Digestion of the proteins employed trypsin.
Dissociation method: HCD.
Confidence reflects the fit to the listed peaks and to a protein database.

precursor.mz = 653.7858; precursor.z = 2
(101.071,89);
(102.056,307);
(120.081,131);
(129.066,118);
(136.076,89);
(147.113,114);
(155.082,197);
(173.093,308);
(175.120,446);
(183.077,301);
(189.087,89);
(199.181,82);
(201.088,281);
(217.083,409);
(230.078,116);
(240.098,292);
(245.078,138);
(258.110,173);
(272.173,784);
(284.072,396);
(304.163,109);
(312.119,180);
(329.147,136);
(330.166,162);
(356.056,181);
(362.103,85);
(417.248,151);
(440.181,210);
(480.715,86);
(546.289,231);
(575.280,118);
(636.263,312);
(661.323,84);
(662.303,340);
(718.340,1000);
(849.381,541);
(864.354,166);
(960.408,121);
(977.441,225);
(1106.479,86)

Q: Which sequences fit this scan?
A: EAEQMGN[Deamidated]ELER (prob. 99%)

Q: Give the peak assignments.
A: {"175.12": "y(1)", "304.16": "y(2)", "417.25": "y(3)", "546.29": "y(4)", "661.32": "y(5)", "718.34": "y(6)", "849.38": "y(7)", "977.44": "y(8)", "1106.48": "y(9)", "201.09": "b(2)", "960.41": "y(8)-NH3", "480.72": "y(8)-NH3(2+)", "183.08": "b(2)-H2O", "312.12": "b(3)-H2O", "440.18": "b(4)-H2O", "102.06": "a(1)", "173.09": "a(2)", "217.08": "internal N[Deamidated]E-CO", "240.10": "internal EQ-H2O", "245.08": "internal N[Deamidated]E", "258.11": "internal EQ", "329.15": "internal AEQ", "101.07": "Q immonium"}

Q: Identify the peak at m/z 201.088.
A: The identity of the m/z 201.088 peak is b(2): the first 2 residues (EA), charge 1+.